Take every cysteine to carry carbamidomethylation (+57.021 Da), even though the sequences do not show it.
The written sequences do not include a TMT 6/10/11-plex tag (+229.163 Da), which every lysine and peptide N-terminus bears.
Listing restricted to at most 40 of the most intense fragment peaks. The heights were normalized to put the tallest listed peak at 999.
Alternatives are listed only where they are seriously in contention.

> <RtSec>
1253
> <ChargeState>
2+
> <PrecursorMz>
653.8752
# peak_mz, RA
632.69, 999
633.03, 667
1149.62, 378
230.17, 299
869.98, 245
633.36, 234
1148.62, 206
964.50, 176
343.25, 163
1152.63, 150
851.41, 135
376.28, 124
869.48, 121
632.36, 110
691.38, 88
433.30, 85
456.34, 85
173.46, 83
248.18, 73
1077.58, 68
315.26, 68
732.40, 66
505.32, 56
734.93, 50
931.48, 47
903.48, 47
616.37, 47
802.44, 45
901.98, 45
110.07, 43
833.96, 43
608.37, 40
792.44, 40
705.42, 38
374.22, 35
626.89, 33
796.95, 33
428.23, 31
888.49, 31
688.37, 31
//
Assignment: LLCGEEK [0.99]
Mods: only the fixed ones; Formula: C51[13C]8H101N11[15N]2O17S; Precursor error: -0.7 ppm; Cleavages seen: 5 of 6; Protein match: RAB7A-interacting MON1-CCZ1 complex subunit 1 (RIMOC1, A6NDU8); Protein's organism: Homo sapiens; Observed mass: 1305.736 Da; Order not shown by the fragments: G4-E5
Labelled peaks: {"whole tag": 230.17, "a_1": 315.26, "b_1": 343.25, "y_1": 376.28, "b_2": 456.34, "y_2": 505.32, "b_3": 616.37, "y_4": 691.38, "b_5": 802.44, "y_5": 851.41, "a_6": 903.48, "b_6": 931.48, "y_6": 964.50}

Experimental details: The biological material was derived from Homo sapiens. Recorded for this sample: material: sperm from semen; clinical group: normal. enzyme=trypsin. Mass spectrometer Orbitrap Fusion, fragmentation HCD.